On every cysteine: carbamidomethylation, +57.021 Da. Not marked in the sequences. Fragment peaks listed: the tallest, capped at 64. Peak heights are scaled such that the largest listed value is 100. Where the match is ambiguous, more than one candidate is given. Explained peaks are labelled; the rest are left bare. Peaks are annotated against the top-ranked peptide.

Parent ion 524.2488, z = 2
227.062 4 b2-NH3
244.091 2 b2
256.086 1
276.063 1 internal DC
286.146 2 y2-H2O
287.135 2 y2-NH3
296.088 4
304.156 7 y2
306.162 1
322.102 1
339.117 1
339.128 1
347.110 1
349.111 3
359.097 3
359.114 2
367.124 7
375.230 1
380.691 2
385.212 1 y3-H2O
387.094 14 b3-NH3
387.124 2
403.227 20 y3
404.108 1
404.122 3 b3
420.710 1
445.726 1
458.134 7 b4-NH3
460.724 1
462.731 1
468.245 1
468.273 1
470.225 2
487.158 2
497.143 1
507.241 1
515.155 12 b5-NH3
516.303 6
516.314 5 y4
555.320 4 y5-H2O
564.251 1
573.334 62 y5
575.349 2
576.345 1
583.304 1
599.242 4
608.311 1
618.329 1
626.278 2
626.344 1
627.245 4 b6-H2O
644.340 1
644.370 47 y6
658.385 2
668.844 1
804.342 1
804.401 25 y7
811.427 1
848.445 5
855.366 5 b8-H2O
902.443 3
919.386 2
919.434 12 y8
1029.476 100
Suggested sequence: QDCAGLVER (prob. 99%)
Chemical formula: C41H70N14O16S
Theoretical neutral mass: 1046.4815 Da
Explained intensity: 57%
Backbone bonds with an ion: 7 of 8
Protein's organism: Caulobacter vibrioides
Neutral mass: 1046.483 Da

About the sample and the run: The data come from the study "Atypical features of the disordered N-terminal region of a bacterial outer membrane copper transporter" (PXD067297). Derived from Caulobacter vibrioides NA1000. Sample details: strain: NA1000; medium: PYE. Proteins were digested with trypsin. The spectra were recorded on timsTOF Pro.